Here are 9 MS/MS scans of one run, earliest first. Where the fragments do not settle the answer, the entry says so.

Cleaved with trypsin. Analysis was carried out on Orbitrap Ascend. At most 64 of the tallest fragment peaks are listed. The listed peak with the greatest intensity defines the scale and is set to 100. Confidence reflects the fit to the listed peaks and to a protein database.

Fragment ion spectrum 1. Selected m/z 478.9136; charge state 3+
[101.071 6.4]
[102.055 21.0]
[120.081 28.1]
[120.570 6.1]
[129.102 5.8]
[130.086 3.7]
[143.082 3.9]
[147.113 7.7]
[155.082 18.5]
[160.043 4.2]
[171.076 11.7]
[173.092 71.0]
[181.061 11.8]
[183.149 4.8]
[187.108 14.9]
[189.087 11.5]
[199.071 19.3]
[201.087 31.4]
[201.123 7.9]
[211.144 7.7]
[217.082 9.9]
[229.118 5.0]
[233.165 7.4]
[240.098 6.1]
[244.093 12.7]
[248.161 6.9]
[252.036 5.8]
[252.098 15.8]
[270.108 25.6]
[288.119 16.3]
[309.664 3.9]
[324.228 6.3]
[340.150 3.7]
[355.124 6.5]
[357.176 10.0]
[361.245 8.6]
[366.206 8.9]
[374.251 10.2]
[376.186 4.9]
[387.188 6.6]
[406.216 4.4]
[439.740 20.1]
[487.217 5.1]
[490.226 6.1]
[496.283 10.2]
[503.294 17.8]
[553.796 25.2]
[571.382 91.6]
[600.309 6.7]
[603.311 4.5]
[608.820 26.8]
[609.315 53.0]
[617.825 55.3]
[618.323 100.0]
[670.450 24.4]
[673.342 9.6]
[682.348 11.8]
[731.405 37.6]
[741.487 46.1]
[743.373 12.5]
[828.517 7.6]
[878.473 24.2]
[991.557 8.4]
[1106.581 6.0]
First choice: none found
Precursor neutral mass: 1433.719 Da

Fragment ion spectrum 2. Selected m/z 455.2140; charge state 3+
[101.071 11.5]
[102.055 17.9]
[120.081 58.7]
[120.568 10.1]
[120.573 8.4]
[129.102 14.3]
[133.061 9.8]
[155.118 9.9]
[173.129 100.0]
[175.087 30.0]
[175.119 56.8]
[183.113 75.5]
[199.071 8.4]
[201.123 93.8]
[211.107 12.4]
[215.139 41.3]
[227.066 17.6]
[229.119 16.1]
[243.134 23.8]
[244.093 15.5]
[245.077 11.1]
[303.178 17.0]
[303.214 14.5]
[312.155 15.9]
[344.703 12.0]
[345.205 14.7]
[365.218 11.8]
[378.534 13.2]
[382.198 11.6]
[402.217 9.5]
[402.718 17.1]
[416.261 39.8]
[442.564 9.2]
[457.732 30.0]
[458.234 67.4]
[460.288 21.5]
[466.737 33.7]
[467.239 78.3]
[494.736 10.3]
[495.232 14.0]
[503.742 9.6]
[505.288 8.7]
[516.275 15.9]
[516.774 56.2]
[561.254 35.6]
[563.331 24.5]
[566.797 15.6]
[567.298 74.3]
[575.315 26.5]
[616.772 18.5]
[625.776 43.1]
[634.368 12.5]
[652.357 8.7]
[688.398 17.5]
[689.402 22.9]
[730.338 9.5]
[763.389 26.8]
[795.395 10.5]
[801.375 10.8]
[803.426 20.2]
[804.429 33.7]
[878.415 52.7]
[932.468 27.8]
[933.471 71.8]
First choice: unknown
Precursor neutral mass: 1362.620 Da

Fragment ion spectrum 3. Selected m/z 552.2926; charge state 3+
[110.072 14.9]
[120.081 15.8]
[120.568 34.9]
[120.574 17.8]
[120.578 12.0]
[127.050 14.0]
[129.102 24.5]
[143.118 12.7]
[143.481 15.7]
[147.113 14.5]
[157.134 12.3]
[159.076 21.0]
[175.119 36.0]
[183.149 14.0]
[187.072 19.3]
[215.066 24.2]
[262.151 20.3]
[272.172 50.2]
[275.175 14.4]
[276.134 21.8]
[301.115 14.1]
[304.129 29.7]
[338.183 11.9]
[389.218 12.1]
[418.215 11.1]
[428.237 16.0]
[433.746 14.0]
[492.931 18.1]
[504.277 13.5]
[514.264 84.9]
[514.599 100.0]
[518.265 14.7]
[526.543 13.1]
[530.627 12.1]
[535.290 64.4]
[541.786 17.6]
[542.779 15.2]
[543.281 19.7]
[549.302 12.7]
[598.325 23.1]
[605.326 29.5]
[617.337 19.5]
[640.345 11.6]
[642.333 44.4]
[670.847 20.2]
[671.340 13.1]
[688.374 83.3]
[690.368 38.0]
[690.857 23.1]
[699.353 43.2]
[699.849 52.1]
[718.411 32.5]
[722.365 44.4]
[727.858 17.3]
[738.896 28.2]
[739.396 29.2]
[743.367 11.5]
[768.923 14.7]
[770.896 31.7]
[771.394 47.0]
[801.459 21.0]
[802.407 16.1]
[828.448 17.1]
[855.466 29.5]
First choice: LPTM(+15.99)ITDRYTLASR via the M+1 peak
Conf.: 85%
Lower-ranked matches: n/a
Chemical formula: C71H120N20O23S
Cleavages seen: 7 of 13
Precursor neutral mass: 1653.856 Da (M+1 peak)
Residues whose order the peaks leave open: T3-M4, T6-D7, R8-A12
Labelled peaks: y1 (175.119); a2 (183.149); y2 (262.151); y7(2+) (433.746); y13(3+) (514.264); y13(3+) M+1 (514.599); parent-CH4SO(3+) (530.627); y9(2+) (541.786); y10(2+) (598.325); y12-CH4SO(2+) (690.368); y12(2+) (722.365); y13-CH4SO(2+) (738.896); y13-CH4SO(2+) M+1 (739.396); y13(2+) (770.896); y13(2+) M+1 (771.394)

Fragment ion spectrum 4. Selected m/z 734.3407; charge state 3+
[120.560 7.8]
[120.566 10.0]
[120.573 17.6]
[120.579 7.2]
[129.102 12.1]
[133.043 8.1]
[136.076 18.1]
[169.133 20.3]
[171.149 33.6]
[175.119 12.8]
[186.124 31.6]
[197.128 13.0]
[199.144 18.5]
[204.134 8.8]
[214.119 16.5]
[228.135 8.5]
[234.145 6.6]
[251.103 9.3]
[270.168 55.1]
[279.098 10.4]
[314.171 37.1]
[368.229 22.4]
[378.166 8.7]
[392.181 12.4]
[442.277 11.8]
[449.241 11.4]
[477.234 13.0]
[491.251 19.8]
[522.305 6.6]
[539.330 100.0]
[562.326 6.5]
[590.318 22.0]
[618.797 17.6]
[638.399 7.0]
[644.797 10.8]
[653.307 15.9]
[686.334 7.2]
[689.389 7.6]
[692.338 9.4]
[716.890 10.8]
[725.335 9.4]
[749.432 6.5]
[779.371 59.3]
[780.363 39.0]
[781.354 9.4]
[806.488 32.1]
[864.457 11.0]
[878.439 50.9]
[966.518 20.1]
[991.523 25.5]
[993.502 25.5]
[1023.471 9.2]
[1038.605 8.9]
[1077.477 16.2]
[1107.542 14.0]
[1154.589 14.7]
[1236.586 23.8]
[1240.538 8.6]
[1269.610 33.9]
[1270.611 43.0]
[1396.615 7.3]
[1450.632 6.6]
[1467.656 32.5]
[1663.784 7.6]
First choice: (+57.02)-ASLGYGLDPMNTVEM(+15.99)IDSSK
Conf.: 15%
Lower-ranked matches: (+57.02)-ASLGYGLDPM(+15.99)NTVEMIDSSK (5%); EWFDQRQEDTC(+57.02)TSLTKR via the M+1 peak (5%)
Precursor neutral mass: 2200.000 Da
Labelled peaks (first sequence): y1-H2O (129.102); Imm-Y (136.076); y2 (234.145)

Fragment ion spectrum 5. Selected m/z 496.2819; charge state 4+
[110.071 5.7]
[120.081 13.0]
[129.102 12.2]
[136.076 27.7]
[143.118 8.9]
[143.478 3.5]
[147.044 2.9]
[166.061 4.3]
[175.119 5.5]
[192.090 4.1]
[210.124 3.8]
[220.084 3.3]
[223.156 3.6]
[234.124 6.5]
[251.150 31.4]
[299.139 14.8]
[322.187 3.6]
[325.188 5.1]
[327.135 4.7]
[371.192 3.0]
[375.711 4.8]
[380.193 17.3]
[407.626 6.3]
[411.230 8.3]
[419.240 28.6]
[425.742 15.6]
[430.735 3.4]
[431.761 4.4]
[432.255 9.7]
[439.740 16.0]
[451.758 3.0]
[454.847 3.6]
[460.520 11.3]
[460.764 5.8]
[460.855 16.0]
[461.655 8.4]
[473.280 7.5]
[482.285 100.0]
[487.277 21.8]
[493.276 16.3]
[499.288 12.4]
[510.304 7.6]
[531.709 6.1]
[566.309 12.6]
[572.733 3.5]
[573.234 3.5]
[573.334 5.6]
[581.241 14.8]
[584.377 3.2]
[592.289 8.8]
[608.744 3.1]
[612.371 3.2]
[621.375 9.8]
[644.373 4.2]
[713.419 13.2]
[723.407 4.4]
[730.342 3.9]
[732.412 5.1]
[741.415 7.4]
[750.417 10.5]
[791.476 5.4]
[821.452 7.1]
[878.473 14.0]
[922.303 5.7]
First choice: unidentified
Precursor neutral mass: 1981.098 Da

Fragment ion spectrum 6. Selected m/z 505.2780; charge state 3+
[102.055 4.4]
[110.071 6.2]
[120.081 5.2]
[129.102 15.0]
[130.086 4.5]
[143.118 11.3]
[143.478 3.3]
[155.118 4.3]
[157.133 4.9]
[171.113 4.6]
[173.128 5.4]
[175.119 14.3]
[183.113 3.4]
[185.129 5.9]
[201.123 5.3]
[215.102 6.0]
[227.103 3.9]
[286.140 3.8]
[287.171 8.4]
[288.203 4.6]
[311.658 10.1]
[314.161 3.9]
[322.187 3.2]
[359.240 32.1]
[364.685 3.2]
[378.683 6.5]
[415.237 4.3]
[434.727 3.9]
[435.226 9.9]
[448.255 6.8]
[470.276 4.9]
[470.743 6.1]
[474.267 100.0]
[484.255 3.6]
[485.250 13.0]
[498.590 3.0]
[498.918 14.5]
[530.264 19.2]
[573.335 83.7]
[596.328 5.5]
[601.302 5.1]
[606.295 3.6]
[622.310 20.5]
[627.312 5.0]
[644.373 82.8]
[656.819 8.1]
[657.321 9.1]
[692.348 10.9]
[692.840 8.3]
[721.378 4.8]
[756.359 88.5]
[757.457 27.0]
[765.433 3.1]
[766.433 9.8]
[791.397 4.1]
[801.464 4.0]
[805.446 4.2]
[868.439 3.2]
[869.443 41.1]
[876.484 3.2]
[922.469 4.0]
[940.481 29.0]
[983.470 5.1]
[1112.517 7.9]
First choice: no reliable match
Precursor neutral mass: 1512.812 Da

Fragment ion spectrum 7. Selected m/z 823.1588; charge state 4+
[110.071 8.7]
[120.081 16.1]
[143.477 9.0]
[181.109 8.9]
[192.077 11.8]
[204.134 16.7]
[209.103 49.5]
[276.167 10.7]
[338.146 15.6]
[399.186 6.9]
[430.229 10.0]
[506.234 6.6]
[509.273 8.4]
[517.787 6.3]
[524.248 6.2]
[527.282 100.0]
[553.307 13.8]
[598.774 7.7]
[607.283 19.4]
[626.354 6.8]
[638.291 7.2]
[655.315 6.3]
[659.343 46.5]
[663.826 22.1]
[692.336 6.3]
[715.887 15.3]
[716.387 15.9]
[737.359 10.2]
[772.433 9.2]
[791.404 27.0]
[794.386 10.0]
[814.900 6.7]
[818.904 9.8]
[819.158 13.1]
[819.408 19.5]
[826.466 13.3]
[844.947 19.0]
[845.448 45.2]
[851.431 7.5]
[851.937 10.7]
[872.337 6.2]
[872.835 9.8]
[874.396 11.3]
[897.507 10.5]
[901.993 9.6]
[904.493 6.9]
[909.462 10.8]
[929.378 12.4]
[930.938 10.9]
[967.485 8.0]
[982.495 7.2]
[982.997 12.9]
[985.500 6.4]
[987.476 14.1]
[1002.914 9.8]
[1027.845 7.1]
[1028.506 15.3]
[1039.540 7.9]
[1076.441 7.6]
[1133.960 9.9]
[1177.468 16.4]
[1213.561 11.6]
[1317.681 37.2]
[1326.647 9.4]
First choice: unassigned
Precursor neutral mass: 3288.606 Da

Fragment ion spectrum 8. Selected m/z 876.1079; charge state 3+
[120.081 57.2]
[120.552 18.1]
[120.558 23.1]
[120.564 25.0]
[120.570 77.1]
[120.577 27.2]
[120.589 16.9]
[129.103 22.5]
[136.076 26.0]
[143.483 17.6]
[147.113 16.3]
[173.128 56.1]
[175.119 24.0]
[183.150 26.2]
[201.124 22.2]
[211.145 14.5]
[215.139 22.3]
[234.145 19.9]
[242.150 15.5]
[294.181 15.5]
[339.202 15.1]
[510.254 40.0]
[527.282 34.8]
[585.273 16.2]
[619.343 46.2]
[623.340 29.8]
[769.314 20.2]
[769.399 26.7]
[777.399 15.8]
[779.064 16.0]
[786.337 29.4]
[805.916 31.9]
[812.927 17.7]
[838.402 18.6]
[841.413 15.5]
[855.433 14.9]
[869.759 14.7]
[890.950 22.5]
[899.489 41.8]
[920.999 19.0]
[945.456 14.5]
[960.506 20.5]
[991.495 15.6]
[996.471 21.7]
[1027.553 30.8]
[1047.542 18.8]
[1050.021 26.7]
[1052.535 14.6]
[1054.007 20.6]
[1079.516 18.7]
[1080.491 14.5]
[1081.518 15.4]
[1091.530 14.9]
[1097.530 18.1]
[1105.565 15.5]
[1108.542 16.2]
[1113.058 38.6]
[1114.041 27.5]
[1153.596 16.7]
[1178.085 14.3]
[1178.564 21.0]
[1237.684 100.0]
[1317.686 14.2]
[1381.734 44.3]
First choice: SINNNNEPLTFGSPLQYIIFESK via the M+1 peak
Conf.: 98%
Lower-ranked matches: n/a
Chemical formula: C119H181N29O38
Cleavages seen: 12 of 22
Precursor neutral mass: 2625.302 Da (M+1 peak)
Residues whose order the peaks leave open: S1-I2, N3-E7, P8-L9, G12-S13, P14-L15, Y17-I18, F20-E21
Labelled peaks: Imm-F (120.081); y1-H2O (129.103); Imm-Y (136.076); y1 (147.113); a2 (173.128); internal PL-CO (183.150); b2 (201.124); internal PL (211.145); internal LT (215.139); y2 (234.145); internal LQ (242.150); internal PLQ (339.202); y4 (510.254); y10(2+) (619.343); y5 (623.340); b7-NH3 (769.314); b7 (786.337); y7 (899.489); b9 (996.471); y8 (1027.553); b10-H2O (1079.516); b10-NH3 (1080.491); b10 (1097.530); y10 (1237.684); y12 (1381.734)

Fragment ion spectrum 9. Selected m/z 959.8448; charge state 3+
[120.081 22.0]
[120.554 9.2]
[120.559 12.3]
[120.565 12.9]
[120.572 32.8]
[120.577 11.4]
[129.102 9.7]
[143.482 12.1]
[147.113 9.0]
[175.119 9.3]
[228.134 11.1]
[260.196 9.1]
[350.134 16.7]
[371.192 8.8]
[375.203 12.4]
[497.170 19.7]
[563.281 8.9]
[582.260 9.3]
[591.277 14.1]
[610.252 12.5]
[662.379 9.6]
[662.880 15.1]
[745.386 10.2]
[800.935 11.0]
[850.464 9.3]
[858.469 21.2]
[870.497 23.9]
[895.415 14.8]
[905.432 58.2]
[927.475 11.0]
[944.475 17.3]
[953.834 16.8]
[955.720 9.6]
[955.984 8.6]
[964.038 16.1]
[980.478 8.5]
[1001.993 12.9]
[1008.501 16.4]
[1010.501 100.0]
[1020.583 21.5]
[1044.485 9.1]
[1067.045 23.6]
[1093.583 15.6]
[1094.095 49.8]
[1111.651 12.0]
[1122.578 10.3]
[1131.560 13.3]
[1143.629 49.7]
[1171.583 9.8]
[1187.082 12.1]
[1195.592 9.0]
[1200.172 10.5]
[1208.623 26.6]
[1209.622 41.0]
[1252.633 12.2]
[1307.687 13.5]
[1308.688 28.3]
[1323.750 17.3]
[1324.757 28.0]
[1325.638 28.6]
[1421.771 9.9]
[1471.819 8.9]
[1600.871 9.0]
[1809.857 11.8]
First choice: FSENLVM(+15.99)LN(+0.98)LVEFPDIKPGDLVELK via the M+1 peak
Conf.: 75%
Lower-ranked matches: FSENLVM(+15.99)LNLVEFPDIKPGDLVELK via the M+2 peak (10%)
A deamidated peptide is hard to tell from a heavier isotope of the unmodified one.
Precursor neutral mass: 2876.513 Da (M+1 peak)
Labelled peaks (first sequence): Imm-F (120.081); y1-H2O (129.102); y1 (147.113); y2 (260.196); a5 (563.281); b5 (591.277); y12(2+) (662.379); y12(2+) M+1 (662.880); y8 (870.497); parent-NH3(3+) (953.834); y17(2+) (964.038); y18(2+) (1020.583); y19(2+) (1094.095); y10 (1111.651); y20(2+) (1143.629); y21(2+) (1200.172); y12 (1323.750); y12 M+1 (1324.757)